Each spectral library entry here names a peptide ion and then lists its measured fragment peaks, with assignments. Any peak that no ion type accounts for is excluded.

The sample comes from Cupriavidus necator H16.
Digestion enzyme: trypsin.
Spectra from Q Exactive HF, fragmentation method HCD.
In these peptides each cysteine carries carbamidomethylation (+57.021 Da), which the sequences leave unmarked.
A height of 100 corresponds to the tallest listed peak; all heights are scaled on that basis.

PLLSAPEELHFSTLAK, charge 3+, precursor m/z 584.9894
129.102,13.2 y1-H2O+
130.086,11.7 y1-NH3+
147.113,16.7 y1+
183.149,100.0 a2+
199.181,8.0 internal LL-CO
201.123,7.0 y2-NH3+
211.144,68.0 b2+
218.150,13.7 y2+
227.103,9.6 internal PE
227.175,4.9 internal LL
324.228,8.0 b3+
356.145,10.6 internal PEE
402.224,7.4 y7++
469.231,5.6 internal PEEL
519.314,9.5 y5+
636.335,83.6 y11++
666.382,19.2 y6+
671.854,21.2 y12++
715.370,19.2 y13++
771.913,13.6 y14++
803.441,22.9 y7+
916.525,9.0 y8+
1045.568,9.6 y9+
1174.608,5.4 y10+
1271.663,28.6 y11+
1429.734,6.2 y13+
Probability correct: 0.99

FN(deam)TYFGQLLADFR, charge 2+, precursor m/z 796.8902
120.081,78.4 imm(F)
136.076,41.3 imm(Y)
175.119,21.6 y1+
263.103,18.8 b2+
283.144,19.9 internal YF-CO
311.139,13.2 internal YF
322.187,98.5 y2+
346.140,15.1 b3-H2O+
362.135,15.1 internal N(deam)TY-H2O
364.150,15.8 b3+
380.145,12.9 internal N(deam)TY
437.214,11.1 y3+
508.252,18.6 y4+
509.203,10.1 b4-H2O+
621.336,22.1 y5+
734.420,27.9 y6+
862.478,14.9 y7+
919.500,100.0 y8+
1066.569,79.2 y9+
1229.632,44.6 y10+
Probability correct: 0.98

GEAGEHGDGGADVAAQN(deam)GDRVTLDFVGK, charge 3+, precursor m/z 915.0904
204.134,100.0 y2+
303.203,28.1 y3+
450.271,49.4 y4+
517.804,18.7 y9++
527.197,10.9 b12++
553.237,17.2 a6+
565.299,9.4 y5+
576.730,12.0 b13++
581.232,48.2 b6+
603.827,88.1 y11++
638.252,13.1 b7+
661.341,23.7 y12++
753.279,29.8 b8+
760.890,9.2 y14++
829.391,14.6 y25+++
845.943,21.8 y16++
853.068,40.8 y26+++
909.087,28.6 precursor-H2O+++
995.997,23.7 y20++
1053.386,36.0 b12+
1053.509,11.7 y21++
1082.020,51.1 y22++
1147.499,87.6 b24++
1150.548,26.0 y23++
1152.453,18.9 b13+
1221.035,51.3 b25++
1223.496,15.8 b14+
1270.569,42.3 b26++
1294.528,10.9 b15+
1299.082,15.5 b27++
1321.675,19.6 y12+
1422.588,13.3 b16+
1537.613,46.8 b17+
Probability correct: 0.98